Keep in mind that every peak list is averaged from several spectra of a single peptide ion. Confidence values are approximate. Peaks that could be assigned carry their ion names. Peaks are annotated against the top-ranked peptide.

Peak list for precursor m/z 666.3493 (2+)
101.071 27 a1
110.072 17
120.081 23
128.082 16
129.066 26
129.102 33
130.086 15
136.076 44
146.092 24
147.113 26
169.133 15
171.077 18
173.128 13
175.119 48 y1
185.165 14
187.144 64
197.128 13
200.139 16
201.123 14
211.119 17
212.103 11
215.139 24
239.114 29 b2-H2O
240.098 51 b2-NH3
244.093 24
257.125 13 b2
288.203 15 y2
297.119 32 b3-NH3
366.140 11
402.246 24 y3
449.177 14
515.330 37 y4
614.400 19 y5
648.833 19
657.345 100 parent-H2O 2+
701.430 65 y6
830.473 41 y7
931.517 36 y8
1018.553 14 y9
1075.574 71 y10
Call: QQGSTESVLNLR
Confidence: confident, 99%
Other contenders: none in contention
Modifications: none | Monoisotopic mass: 1330.6841 Da | Matched intensity: 55% | Protein's organism: Escherichia coli | Residues the ladder does not order: none

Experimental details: Sample from Escherichia coli. Fragmentation was carried out by HCD.